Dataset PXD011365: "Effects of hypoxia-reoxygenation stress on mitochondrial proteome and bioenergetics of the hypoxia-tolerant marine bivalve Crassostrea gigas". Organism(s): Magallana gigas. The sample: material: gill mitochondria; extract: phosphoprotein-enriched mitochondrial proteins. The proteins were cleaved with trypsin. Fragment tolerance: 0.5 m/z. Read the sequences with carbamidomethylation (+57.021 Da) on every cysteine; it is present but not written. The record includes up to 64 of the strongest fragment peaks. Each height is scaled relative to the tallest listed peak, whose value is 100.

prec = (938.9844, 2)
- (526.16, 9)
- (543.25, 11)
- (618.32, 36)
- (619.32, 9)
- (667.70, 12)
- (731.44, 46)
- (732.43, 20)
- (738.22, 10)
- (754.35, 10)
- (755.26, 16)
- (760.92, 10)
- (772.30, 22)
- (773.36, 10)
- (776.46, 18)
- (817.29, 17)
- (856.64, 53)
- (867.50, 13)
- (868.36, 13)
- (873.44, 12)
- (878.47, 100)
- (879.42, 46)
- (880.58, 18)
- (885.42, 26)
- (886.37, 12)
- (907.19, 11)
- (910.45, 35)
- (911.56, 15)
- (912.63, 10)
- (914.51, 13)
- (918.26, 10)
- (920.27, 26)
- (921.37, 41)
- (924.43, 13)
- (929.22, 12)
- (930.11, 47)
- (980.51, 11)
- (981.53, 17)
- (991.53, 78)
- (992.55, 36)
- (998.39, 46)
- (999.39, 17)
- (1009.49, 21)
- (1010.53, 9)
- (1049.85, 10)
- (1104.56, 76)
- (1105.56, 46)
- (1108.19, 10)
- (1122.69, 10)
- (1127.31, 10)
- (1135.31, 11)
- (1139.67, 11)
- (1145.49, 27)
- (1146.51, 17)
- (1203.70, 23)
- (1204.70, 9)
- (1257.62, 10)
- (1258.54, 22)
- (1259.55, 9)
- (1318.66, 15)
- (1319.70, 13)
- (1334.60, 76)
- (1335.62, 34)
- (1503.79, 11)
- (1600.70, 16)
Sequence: QLDWPDLVDAFSMVLK (confidence 0.90)
Modifications: none
Elemental formula: C87H133N19O25S
Share of listed intensity explained: 23%
Order not fixed by the main ion series: Q1-D3, P5-D6, D9-K16
Fragment annotation: 910.45 y8, 1009.49 y9, 1122.69 y10, 1334.60 y12, 760.92 y13++, 543.25 b4, 755.26 b6, 868.36 b7, 1503.79 y13-NH3, 526.16 b4-NH3, 738.22 b6-NH3, 1600.70 b14-NH3, 930.11 prec-H2O++, 911.56 y8 iso1, 1010.53 y9 iso1, 1335.62 y12 iso1